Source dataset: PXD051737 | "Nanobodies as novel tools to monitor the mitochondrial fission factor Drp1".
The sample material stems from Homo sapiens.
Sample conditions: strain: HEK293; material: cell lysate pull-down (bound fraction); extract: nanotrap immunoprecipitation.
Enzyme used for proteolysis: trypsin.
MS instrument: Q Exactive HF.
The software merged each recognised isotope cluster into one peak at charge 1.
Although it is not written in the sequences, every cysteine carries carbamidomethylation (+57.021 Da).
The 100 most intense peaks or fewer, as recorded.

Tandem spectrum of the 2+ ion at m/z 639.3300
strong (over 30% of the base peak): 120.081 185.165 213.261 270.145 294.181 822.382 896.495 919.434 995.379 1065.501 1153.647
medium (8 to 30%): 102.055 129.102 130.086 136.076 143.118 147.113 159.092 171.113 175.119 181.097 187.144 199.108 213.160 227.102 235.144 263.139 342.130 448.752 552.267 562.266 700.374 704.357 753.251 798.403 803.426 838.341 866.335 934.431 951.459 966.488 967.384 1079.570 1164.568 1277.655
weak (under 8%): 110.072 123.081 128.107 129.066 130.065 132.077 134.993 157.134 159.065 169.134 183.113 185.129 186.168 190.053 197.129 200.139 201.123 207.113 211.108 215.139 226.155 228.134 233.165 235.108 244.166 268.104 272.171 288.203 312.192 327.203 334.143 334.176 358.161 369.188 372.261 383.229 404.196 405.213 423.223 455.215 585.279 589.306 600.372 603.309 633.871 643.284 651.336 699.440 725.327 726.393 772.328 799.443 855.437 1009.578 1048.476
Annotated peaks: 147.113 = y1 | 294.181 = y2 | 423.223 = y3 | 552.267 = y4 | 651.336 = y5 | 798.403 = y6 | 951.459 = y7 | 1065.501 = y8 | 1164.568 = y9 | 213.160 = b2 | 327.203 = b3 | 726.393 = b6 | 855.437 = b7 | 129.102 = y1-H2O | 130.086 = y1-NH3 | 405.213 = y3-H2O | 934.431 = y7-NH3 | 1048.476 = y8-NH3 | 185.165 = a2 | 1277.655 = parent | 358.161 = internal VEE | 102.055 = immonium E | 110.072 = immonium H | 120.081 = immonium F | 186.168 = a2+i
Candidate: LVNH[+15.9949]FVEEFK, 0.90
Modifications: oxidation on H4
Formula: C60H88N14O17
Calculated monoisotopic mass: 1276.6452 Da
Observed mass: 1276.645 Da
Order not shown by the fragments: none